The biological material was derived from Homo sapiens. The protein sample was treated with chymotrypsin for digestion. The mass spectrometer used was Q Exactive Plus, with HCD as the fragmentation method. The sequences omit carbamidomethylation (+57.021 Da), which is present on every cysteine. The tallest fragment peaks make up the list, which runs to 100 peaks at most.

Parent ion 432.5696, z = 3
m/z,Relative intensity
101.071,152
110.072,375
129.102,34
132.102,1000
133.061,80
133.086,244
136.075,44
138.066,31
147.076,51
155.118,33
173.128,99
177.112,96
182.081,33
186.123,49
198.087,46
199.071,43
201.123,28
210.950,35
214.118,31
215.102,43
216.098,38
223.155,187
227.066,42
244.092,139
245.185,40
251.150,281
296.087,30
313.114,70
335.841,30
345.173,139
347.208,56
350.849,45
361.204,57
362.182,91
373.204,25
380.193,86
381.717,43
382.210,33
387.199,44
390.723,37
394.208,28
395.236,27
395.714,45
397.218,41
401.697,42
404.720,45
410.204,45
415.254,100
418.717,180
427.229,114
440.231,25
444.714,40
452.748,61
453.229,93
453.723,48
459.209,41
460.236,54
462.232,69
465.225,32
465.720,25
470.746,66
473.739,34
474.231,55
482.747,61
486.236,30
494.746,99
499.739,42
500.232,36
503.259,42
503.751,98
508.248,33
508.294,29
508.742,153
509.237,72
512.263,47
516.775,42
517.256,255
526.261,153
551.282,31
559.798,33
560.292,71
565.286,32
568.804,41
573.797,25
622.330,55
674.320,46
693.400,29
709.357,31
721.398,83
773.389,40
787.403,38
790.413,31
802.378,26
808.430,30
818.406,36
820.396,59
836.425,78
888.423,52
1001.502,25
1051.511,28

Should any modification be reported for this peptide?
Yes; deamidation on N7.

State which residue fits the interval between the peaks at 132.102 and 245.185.
Subtraction gives 113.083, which matches the residue mass of leucine or isoleucine (L/I) (113.084).

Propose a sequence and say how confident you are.
1) HLEKNVN[+0.9840]QSLL	high, 99%

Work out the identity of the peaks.
Imm-Q at 101.071; Imm-H at 110.072; y1 at 132.102; internal SL-CO at 173.128; internal NV-CO at 186.123; internal QS-H2O at 198.087; internal SL at 201.123; internal NV at 214.118; internal VN[+0.9840] at 215.102; internal QS at 216.098; a2 at 223.155; internal N[+0.9840]Q at 244.092; y2 at 245.185; b2 at 251.150; b6^2 at 361.204; b3-H2O at 362.182; b3 at 380.193; b7-NH3^2 at 410.204; b7^2 at 418.717; b8-H2O^2 at 473.739; b8-NH3^2 at 474.231; b8^2 at 482.747; b9-H2O^2 at 517.256; b9^2 at 526.261; b10-H2O^2 at 573.797; b5 at 622.330; a6 at 693.400; b6 at 721.398; a7 at 808.430; b7 at 836.425; b9 at 1051.511